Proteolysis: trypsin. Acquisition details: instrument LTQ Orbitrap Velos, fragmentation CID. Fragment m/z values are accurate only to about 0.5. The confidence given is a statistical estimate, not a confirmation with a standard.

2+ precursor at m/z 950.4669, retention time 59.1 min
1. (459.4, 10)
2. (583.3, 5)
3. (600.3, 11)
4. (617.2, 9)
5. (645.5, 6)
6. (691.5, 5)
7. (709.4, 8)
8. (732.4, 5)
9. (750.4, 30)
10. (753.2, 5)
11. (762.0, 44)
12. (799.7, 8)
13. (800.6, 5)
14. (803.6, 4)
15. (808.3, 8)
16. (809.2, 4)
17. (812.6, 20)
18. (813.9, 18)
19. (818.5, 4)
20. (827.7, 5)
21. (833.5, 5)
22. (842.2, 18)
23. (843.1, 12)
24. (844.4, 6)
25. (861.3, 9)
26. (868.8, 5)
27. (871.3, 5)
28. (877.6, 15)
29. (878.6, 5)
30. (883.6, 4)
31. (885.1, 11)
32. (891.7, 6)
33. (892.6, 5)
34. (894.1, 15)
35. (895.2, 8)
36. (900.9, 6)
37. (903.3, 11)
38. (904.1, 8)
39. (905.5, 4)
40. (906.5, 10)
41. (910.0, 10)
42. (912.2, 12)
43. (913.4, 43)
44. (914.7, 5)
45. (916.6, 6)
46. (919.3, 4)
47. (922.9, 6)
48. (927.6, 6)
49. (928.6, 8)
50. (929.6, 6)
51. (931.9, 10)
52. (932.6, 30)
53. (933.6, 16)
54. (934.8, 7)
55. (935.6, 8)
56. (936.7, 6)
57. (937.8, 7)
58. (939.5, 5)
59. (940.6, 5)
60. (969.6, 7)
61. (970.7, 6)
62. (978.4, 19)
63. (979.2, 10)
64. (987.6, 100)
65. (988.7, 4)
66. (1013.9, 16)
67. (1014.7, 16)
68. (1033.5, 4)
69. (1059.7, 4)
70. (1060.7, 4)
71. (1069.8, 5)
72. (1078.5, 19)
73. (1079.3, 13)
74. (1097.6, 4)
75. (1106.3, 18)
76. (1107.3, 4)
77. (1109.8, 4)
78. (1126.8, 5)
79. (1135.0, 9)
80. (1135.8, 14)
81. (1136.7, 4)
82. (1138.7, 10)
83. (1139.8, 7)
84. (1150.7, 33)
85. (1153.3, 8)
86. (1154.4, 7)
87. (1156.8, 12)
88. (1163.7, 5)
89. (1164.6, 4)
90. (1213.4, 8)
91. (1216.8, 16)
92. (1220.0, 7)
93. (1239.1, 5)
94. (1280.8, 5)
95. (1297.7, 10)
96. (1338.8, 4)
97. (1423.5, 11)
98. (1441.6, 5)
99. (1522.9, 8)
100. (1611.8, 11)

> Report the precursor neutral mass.
Multiplying (m/z − 1.00728) by 2 gives a neutral mass of 1898.919 Da.

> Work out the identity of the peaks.
* 459.4 = y4
* 645.5 = y6
* 833.5 = y8
* 987.6 = y10
* 1150.7 = y11
* 1297.7 = y12
* 1522.9 = y14
* 762.0 = y14++
* 812.6 = y15++
* 894.1 = y16++
* 750.4 = b6
* 913.4 = b7
* 1441.6 = b13
* 1611.8 = b15
* 969.6 = y10-H2O
* 1280.8 = y12-NH3
* 732.4 = b6-H2O
* 988.7 = y10 13C

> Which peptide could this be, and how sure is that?
#1 [Acetyl]-AYTPQFYPGSTSVGINR	confident